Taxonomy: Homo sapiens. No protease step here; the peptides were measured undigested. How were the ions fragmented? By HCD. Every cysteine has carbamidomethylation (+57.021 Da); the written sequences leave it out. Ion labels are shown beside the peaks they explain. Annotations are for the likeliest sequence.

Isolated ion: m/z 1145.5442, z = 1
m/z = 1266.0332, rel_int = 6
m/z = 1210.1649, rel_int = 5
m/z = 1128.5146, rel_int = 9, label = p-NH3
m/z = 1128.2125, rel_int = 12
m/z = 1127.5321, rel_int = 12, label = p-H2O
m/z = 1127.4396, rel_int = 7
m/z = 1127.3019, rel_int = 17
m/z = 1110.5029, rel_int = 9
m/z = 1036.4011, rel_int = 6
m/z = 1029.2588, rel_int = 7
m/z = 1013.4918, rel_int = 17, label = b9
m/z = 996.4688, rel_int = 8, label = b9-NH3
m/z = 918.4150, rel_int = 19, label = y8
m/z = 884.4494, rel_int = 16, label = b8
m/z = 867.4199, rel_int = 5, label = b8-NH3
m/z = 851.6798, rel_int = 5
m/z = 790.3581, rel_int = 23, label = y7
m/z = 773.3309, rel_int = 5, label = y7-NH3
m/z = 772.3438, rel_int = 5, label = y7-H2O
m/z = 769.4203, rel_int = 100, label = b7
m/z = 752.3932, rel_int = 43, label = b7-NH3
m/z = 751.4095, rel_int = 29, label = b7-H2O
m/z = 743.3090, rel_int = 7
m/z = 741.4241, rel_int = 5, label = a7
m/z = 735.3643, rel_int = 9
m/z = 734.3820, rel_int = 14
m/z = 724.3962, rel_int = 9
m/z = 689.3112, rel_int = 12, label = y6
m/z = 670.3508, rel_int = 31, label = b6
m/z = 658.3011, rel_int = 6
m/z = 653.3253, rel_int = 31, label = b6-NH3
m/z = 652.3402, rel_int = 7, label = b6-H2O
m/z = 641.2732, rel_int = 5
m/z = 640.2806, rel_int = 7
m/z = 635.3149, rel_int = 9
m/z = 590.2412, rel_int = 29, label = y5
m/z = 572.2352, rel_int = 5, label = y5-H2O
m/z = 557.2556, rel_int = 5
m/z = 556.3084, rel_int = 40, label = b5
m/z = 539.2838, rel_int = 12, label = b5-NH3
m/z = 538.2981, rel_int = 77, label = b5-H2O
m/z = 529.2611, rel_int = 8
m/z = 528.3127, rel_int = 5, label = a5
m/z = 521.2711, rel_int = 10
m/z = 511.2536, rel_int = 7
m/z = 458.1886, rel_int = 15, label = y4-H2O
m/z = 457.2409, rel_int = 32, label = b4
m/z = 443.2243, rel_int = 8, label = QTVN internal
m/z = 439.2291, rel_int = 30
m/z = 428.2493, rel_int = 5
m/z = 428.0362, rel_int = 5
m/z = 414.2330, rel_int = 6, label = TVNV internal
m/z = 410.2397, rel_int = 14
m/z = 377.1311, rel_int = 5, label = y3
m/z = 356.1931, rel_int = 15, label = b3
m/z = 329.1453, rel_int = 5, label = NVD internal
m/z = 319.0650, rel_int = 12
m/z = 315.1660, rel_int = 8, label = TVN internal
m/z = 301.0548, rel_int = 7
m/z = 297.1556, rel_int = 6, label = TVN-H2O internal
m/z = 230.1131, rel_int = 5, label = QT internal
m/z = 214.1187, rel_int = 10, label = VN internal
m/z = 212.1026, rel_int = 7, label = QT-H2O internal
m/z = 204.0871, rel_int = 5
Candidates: {"NLQTVNVDEN": 0.99}
Mods: none
Elemental formula: C46H76N14O20
Calculated monoisotopic mass: 1144.5360 Da
Mass error: +0.8 ppm
Share of listed intensity explained: 73%
Bonds covered: 8 of 9
Taxon: Homo sapiens
Measured neutral mass: 1144.537 Da
Residues whose order the peaks leave open: N1-L2